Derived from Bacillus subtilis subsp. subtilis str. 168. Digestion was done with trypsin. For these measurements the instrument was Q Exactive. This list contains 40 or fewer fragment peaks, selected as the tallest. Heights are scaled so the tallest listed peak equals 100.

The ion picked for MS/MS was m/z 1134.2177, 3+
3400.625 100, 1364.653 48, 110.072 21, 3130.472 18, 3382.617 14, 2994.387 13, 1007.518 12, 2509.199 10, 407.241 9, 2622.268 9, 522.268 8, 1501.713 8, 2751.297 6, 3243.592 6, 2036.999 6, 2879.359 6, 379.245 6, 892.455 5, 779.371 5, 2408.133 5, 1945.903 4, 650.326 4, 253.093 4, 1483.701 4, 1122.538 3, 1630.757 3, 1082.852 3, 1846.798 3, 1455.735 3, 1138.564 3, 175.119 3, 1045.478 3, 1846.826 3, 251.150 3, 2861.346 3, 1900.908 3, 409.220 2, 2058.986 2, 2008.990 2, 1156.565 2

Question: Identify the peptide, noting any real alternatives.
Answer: GVLHDQELTYSVIVSEEHPEMPATVTEAYR (confident)

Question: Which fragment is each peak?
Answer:
- 110.072: imm. H
- 175.119: y1
- 251.150: internal LH
- 253.093: internal HD
- 379.245: a4
- 407.241: b4
- 409.220: y3
- 522.268: b5
- 650.326: b6
- 779.371: b7
- 892.455: b8
- 1007.518: y9
- 1138.564: y10
- 1156.565: b10
- 1364.653: y12
- 1455.735: b13
- 1483.701: y13-H2O
- 1501.713: y13
- 1630.757: y14
- 1846.826: y16
- 1945.903: y17
- 2008.990: a18
- 2036.999: b18
- 2058.986: y18
- 2408.133: y21
- 2509.199: y22
- 2622.268: y23
- 2751.297: y24
- 2861.346: y25-H2O
- 2879.359: y25
- 2994.387: y26
- 3400.625: precursor

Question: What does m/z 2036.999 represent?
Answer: Ion b18 is the peak at m/z 2036.999: the first 18 residues (GVLHDQELTYSVIVSEEH), charge 1+.

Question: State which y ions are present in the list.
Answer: y1, y3, y9, y10, y12, y13, y14, y16, y17, y18, y21, y22, y23, y24, y25 and y26.

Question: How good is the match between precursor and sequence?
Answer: Expected m/z 1134.2170; deviation +0.6 ppm.

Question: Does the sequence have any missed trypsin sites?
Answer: Missed cleavages: none.